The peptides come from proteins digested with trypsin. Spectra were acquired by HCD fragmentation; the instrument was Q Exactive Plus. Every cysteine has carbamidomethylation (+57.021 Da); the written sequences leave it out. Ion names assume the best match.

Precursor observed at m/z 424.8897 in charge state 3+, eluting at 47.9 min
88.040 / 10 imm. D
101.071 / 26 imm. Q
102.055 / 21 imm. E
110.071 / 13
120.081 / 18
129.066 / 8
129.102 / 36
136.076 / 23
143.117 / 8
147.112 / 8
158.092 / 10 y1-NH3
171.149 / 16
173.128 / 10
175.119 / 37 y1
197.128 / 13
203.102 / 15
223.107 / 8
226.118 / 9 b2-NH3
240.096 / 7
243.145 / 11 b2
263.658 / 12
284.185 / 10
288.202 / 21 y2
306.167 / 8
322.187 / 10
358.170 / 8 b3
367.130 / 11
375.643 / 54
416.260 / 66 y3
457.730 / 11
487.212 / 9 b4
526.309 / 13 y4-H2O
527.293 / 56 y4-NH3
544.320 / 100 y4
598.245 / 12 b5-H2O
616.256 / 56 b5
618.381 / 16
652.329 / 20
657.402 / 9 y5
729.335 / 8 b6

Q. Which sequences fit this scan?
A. NKDEEIQQLR (0.98)

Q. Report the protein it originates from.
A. Unconventional myosin-XVIIIa (MYO18A, Q92614), residues 1258 to 1267.

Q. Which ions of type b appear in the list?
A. b2, b3, b4, b5 and b6.